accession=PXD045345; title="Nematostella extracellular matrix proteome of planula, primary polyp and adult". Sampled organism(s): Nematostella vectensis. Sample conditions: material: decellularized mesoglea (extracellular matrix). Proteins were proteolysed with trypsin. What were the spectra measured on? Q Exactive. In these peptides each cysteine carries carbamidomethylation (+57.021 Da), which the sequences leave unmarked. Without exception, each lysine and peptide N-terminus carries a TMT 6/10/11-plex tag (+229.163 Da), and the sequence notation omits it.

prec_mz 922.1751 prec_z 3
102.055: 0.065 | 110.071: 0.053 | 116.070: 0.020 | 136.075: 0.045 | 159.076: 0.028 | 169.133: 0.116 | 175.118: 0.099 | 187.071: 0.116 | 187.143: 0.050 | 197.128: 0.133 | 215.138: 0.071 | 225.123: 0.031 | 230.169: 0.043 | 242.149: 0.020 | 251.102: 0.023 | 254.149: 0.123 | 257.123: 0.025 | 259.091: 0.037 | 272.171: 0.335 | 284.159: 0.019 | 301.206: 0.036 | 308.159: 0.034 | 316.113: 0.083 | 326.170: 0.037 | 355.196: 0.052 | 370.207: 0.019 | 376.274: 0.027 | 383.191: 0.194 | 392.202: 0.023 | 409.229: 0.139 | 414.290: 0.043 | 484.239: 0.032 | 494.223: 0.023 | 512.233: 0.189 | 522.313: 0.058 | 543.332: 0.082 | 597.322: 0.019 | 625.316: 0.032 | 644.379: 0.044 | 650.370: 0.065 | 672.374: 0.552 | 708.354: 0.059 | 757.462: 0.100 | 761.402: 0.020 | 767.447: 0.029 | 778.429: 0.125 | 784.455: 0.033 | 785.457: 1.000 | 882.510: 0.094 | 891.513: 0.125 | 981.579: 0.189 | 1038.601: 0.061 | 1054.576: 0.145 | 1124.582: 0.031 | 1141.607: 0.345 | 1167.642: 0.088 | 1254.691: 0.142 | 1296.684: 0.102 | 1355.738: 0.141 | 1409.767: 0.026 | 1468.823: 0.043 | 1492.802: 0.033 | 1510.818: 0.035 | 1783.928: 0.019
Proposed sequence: ALEEIPVGEELTISYIQQLHPR
Estimated confidence: 0.99
Monoisotopic mass: 2763.5010 Da; Cleavages seen: 21 of 21; Residues the ladder does not order: none
What each peak is:
102.055  Imm-E
110.071  Imm-H
136.075  Imm-Y
159.076  int(GE-28)
169.133  int(PV-28)
175.118  y1
187.071  int(GE)
187.143  int(LT-28)
197.128  int(PV)
215.138  int(LT)
230.169  whole tag
242.149  int(IQ)
251.102  int(SY)
254.149  int(PVG)
257.123  int(QQ)
259.091  int(EE)
272.171  y2
301.206  b1
316.113  int(GEE)
370.207  int(IQQ)
383.191  int(PVGE)
392.202  y3-17
409.229  y3
414.290  b2
512.233  int(PVGEE)
522.313  y4
543.332  b3
625.316  int(PVGEEL)
644.379  a4
650.370  y5
672.374  b4
757.462  a5
761.402  y6-17
767.447  b5-18
778.429  y6
785.457  b5
882.510  b6
891.513  y7
981.579  b7
1038.601  b8
1054.576  y8
1124.582  y9-17
1141.607  y9
1167.642  b9
1254.691  y10
1296.684  b10
1355.738  y11
1409.767  b11
1468.823  y12
1492.802  b12-18
1510.818  b12
1783.928  y15